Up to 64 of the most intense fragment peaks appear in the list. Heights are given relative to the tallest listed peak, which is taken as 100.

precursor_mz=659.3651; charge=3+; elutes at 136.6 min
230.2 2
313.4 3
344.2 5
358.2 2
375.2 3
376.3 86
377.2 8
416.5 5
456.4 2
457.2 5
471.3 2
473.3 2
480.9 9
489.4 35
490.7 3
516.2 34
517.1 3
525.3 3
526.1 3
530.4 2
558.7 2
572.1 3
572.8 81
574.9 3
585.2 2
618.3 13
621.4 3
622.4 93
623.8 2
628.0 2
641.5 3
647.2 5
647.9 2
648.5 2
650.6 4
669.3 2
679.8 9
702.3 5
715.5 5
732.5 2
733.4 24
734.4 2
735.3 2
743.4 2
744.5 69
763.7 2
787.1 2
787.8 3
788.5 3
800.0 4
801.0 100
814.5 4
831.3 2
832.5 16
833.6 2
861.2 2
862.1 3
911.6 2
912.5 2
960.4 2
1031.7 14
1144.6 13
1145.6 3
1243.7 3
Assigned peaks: 801.0 [b12^2]; 622.4 [b9^2]; 376.3 [y1]; 572.8 [b8^2]; 744.5 [b11^2]; 489.4 [y2]; 516.2 [b7^2]; 733.4 [y4]; 832.5 [y5]; 1031.7 [b7]; 618.3 [y3]; 1144.6 [b8]; 679.8 [b10^2]; 480.9 [b6^2]; 377.2 [y1 M+1]; 715.5 [y4-18]; 702.3 [b4]; 1243.7 [b9]; 831.3 [b5]; 960.4 [b6]; 471.3 [y2-18]; 734.4 [y4 M+1]; 833.6 [y5 M+1]
Peptide call: (+229.16)-C(+57.02)QALEEAIVDELK(+229.16) (99%)
Theoretical neutral mass: 1975.0702 Da | Mass error: +1.7 ppm | Intensity explained: 85% | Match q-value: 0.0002 | Protein match: CEP76/DRC7 peptidase-like domain-containing protein (PAPYR_9500, A0ABQ8UD07) | Residues: 372-384 | Measured neutral mass: 1975.073 Da | Stretches of unproven order: C1-L4

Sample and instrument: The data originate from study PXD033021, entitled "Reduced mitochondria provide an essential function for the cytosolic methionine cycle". In terms of species, the sample is from Paratrimastix pyriformis. Recorded for this sample: material: cells; tmt channels: differential centrifugation subcellular fractions (LOPIT). Peptides were produced with trypsin as the protease. Precursors were fragmented using CID; instrument: Orbitrap Fusion. MS2 resolution: low (0.5 m/z tolerance).